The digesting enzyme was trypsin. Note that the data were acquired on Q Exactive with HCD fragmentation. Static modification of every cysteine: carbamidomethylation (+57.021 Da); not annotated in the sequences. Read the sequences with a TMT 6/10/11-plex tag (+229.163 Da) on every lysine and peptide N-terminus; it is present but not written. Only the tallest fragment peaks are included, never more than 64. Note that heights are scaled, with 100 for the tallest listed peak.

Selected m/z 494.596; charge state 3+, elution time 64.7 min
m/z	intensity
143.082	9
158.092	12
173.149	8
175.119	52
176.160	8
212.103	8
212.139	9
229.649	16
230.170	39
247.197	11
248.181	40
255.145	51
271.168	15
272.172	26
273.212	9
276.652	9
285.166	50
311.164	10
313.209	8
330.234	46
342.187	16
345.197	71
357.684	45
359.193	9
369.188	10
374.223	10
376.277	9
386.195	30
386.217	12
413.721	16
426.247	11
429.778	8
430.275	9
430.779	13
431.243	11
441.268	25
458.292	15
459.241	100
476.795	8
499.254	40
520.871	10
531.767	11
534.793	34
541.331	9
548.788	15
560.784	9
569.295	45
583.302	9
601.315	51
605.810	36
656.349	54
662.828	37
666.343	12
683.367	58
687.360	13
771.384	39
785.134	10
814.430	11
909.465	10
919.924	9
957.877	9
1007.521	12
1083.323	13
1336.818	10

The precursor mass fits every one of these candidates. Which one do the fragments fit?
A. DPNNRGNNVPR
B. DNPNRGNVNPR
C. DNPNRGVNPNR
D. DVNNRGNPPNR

Selected: B, DNPNRGNVNPR.

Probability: 99%
Annotated peaks: 175.119 = y1; 272.172 = y2; 386.217 = y3; 656.349 = y6; 569.295 = y10^2; 345.197 = b1; 459.241 = b2; 413.721 = b5^2; 499.254 = b7^2; 548.788 = b8^2; 605.810 = b9^2; 158.092 = y1-NH3; 255.145 = y2-NH3; 369.188 = y3-NH3; 909.465 = y8-NH3; 560.784 = y10-NH3^2; 431.243 = a2; 230.170 = tag ion